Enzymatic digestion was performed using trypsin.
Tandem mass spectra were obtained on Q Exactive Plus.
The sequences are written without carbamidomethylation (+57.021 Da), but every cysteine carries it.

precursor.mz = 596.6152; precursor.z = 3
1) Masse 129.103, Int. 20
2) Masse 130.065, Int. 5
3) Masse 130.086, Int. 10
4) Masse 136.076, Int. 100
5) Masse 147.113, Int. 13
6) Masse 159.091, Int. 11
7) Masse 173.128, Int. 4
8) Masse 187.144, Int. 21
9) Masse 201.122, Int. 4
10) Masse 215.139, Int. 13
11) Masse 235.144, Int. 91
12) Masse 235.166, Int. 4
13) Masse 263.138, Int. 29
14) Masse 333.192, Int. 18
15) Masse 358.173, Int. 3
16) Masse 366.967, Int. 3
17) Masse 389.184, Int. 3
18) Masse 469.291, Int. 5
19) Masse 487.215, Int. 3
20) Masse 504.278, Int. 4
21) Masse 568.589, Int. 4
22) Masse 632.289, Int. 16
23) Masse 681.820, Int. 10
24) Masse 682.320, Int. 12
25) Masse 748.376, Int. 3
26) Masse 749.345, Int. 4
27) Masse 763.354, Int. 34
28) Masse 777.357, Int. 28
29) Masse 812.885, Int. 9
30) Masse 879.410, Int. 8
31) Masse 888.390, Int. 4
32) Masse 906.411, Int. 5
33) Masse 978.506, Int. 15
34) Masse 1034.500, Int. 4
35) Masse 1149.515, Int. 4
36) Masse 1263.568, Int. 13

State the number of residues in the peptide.
Residues: 14.

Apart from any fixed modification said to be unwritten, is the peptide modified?
Negative.

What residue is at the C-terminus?
Lysine (K)

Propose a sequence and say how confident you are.
YVYVNDKEPSMEWK
Match confidence: confident

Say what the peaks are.
y1-H2O: 129.103
y1-NH3: 130.086
imm(Y): 136.076
y1: 147.113
imm(W): 159.091
a2: 235.144
b2: 263.138
y2: 333.192
internal-NDK: 358.173
y6++: 389.184
internal-NDKE: 487.215
y10++: 632.289
y11++: 681.820
y11++ isotope: 682.320
y12++: 763.354
y6: 777.357
y13++: 812.885
y7-H2O: 888.390
y7: 906.411
y8: 1034.500
y9: 1149.515
y10: 1263.568

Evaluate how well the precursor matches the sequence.
The computed m/z is 596.6152; the error is therefore +0.1 ppm.

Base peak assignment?
m/z 136.076 represents imm(Y), namely the immonium ion of tyrosine.

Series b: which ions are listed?
b2.

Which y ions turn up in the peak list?
y1, y2, y6, y7, y8, y9, y10, y11, y12 and y13.